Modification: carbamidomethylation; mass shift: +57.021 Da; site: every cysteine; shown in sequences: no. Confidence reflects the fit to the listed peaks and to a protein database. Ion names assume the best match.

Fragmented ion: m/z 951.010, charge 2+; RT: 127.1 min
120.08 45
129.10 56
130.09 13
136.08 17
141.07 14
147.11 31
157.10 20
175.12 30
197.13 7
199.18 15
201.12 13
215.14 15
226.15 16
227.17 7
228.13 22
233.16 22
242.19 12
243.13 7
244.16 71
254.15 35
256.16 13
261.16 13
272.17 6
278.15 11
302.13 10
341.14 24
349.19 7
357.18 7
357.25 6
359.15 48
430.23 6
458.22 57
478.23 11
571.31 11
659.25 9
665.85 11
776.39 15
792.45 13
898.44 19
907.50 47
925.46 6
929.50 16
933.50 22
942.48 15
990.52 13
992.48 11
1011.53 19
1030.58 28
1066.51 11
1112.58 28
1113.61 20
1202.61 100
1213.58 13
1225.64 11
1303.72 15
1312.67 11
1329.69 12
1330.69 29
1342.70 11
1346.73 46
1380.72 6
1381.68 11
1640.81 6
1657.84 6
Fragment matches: 129.10 = a1, 130.09 = y1-NH3, 147.11 = y1, 157.10 = b1, 278.15 = y2, 302.13 = int SDV, 341.14 = b3-H2O, 349.19 = y3, 357.18 = int QVE, 359.15 = b3, 430.23 = a4, 458.22 = b4, 478.23 = y4, 571.31 = b5, 665.85 = y12++, 776.39 = y7, 942.48 = parent-NH3++, 992.48 = y9, 1202.61 = y11, 1330.69 = y12
Plausible peptides:
#1 (carb)-LSDVLKPLTDAQVEAMK (90%)
PTMs: carbamylation on the N-terminus | Formula: C82H141N21O28S | Explained intensity: 39% | Protein match: Symplekin (SYMPK, Q92797) | Protein positions: 546-562 | Taxon: Homo sapiens | Order taken from the database: S2-D3, P7-L8, T9-D10, A11-V13

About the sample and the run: The biological source of the sample is Homo sapiens. Experimental condition: run type: fraction series; strain: HEK293; material: cells; dose: 1 mg peptide; fraction: 01. Proteins were subjected to digestion with trypsin. The fragmentation method was HCD.